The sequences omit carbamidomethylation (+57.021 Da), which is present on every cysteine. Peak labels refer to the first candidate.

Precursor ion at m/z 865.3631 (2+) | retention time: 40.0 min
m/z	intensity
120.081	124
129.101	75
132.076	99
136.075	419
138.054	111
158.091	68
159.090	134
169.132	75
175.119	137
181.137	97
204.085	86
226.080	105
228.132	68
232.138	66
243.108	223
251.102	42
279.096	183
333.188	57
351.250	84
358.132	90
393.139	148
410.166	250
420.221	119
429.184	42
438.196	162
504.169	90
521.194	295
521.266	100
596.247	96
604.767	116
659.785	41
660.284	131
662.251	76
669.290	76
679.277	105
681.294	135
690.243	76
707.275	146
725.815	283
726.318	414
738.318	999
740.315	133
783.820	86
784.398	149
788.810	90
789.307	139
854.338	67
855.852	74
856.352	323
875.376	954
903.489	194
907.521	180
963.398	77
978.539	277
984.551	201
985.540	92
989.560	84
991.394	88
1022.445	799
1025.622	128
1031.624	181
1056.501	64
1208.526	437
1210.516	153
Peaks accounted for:
y1 175.119
y2 232.138
y3 333.188
y4 420.221
y5 521.266
y6 681.294
y7 738.318
y8 875.376
y8(2+) 438.196
y9 1022.445
y10 1208.526
y10(2+) 604.767
y12(2+) 725.815
b2 279.096
b3 393.139
b4 521.194
b5 707.275
b6 854.338
b7 991.394
y1-NH3 158.091
y8-H2O(2+) 429.184
y10-NH3(2+) 596.247
y11-H2O(2+) 659.785
y11-NH3(2+) 660.284
b4-NH3 504.169
b5-NH3 690.243
a2 251.102
a5 679.277
precursor-H2O(2+) 855.852
precursor-NH3(2+) 856.352
internal-NQ 243.108
internal-DNQ 358.132
imm F 120.081
imm Y 136.075
imm W 159.090
y12(2+)+i 726.318
Putative peptide: YDNQWFHGCTSTGR at M+1 (90%)
Matched intensity: 69%; Source protein: C-type mannose receptor 2 (MRC2, Q9UBG0); Residues: 193-206; Neutral mass: 1728.712 Da (M+1 peak); Stretches of unproven order: Y1-D2

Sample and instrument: This one is from Homo sapiens. Recorded for this sample: strain: HCA2-hTert; material: primary fibroblasts; genotype: ATG5 knockout; treatment: heavy SILAC labeling (13C6 Arg, 13C6 Lys); time: 4 days of labeling; medium: SILAC MEM with 15% dialyzed FBS; setting: confluent quiescent culture; fraction: 4. Protease: trypsin. MS2 fragmentation method: HCD.